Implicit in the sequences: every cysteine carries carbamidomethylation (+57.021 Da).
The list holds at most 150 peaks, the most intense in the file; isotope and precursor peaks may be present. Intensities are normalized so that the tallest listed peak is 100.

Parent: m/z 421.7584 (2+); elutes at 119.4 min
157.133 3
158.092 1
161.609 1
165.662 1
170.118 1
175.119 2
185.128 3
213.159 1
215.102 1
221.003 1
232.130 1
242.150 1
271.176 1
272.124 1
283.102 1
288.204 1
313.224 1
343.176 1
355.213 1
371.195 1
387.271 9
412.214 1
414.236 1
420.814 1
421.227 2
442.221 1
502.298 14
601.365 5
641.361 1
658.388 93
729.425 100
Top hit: IAGVDVLR
Posterior probability: 99%
Chemical formula: C37H67N11O11 | Calculated mass: 841.5022 Da | Explained intensity: 97% | Bond coverage: 7 of 7 | Residues whose order the peaks leave open: none
Interpreted peaks:
m/z 175.119: y1
m/z 288.204: y2
m/z 387.271: y3
m/z 502.298: y4
m/z 601.365: y5
m/z 658.388: y6
m/z 729.425: y7
m/z 185.128: b2
m/z 242.150: b3
m/z 158.092: y1-NH3
m/z 271.176: y2-NH3
m/z 641.361: y6-NH3
m/z 157.133: a2
m/z 213.159: internal VL
m/z 215.102: internal VD
m/z 272.124: internal GVD
m/z 371.195: internal GVDV

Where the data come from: The biological material was derived from Physcomitrium patens. The protease here was trypsin. Data acquired on LTQ Orbitrap Velos.